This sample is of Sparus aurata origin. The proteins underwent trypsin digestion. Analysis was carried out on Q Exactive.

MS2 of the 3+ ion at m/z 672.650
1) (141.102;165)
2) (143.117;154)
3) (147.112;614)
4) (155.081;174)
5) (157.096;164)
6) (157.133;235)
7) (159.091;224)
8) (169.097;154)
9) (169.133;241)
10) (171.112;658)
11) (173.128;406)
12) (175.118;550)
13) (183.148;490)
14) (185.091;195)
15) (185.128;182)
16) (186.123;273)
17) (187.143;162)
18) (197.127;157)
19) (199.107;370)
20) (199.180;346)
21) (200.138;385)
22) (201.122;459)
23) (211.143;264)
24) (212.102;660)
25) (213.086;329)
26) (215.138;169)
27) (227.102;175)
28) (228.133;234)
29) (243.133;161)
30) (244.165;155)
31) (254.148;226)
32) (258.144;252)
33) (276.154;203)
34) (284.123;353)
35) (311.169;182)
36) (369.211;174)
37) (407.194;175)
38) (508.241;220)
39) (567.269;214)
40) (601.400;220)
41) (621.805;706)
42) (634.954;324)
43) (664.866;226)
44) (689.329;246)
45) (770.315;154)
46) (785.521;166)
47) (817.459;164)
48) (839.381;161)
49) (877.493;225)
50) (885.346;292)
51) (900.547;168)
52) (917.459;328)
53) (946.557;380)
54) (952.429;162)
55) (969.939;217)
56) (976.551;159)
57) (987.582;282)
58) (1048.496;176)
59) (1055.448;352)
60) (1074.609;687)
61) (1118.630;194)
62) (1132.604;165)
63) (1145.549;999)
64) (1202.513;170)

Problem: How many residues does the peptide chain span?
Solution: 17 amino acid residues.

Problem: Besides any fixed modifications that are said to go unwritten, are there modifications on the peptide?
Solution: No modification to report.

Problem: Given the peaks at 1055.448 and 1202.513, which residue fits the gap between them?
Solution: A gap of 147.065 fits phenylalanine (F), residue mass 147.068.

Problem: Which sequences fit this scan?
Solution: LPEHLSHFGIDMMTMEK
P(correct): 0.99

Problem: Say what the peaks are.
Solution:
147.112  y(1)
276.154  y(2)
407.194  y(3)
508.241  y(4)
770.315  y(6)
885.346  y(7)
1055.448  y(9)
1202.513  y(10)
634.954  y(16)^3
211.143  b(2)
689.329  b(12)^2
258.144  y(2)-18
183.148  a(2)